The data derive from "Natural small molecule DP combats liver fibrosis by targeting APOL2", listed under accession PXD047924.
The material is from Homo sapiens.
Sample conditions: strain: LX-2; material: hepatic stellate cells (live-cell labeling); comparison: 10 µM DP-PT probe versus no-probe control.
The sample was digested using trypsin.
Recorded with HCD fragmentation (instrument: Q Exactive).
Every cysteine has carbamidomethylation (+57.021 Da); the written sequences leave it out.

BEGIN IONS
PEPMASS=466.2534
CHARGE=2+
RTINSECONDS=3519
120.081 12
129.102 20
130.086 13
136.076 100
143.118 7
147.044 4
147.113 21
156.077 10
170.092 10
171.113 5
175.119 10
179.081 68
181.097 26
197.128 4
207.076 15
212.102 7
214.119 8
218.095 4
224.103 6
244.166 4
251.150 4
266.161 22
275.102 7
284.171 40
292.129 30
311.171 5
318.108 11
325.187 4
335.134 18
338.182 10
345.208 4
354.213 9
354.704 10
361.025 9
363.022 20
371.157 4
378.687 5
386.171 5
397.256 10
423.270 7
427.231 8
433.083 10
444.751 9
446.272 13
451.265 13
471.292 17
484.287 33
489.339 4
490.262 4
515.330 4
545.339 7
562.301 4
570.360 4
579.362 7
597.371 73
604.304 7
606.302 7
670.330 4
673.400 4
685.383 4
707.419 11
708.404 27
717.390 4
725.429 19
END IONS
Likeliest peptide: [Carbamyl]-YQLSIHK
Reliability: 0.80
Assignments: 136.076 Imm-Y, 597.371 y5, 179.081 a1, 284.171 y2, 484.287 y4, 708.404 y6-NH3, 266.161 y2-H2O, 147.113 y1, 129.102 y1-H2O, 725.429 y6, 335.134 b2, 207.076 b1, 130.086 y1-NH3, 451.265 int(LSIH), 318.108 b2-NH3, 707.419 y6-H2O, 354.704 y6-NH3²⁺, 338.182 int(SIH), 397.256 y3, 354.213 y6-H2O²⁺, 579.362 y5-H2O, 251.150 int(IH)